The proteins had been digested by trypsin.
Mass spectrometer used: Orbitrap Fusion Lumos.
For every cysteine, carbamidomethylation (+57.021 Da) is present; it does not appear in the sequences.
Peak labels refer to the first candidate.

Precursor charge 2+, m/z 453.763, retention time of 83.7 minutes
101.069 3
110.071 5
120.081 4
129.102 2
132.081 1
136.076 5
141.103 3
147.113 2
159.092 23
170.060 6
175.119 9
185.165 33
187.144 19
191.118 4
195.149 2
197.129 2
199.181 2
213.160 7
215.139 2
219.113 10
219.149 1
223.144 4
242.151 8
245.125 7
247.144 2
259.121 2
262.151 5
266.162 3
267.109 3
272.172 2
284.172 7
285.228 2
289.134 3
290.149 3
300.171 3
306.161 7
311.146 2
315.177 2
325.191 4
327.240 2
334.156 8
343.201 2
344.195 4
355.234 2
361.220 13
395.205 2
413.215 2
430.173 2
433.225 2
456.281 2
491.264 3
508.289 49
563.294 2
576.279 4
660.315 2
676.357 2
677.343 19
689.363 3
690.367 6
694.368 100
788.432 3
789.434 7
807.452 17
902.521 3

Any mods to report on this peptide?
Negative.

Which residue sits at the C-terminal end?
The residue is arginine (R).

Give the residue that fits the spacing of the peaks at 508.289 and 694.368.
It works out to 186.079, which fits tryptophan (W) (residue mass 186.079).

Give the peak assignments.
y1 +R (175.119), y2 +S (262.151), y3 +V (361.220), y4 +F (508.289), y5 +W (694.368), y6 +L (807.452), b2 +VL (213.160), y2-NH3 (245.125), y3-NH3 (344.195), y4-NH3 (491.264), y5-H2O (676.357), y5-NH3 (677.343), y6-H2O (789.434), b2-H2O (195.149), a2 (185.165), internal FV-CO (219.149), internal FV (247.144), internal LW (300.171), internal WF-CO (306.161), internal WF (334.156), internal WFV (433.225), imm F (120.081), imm W (159.092)

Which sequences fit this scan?
1) VLWFVSR: almost certain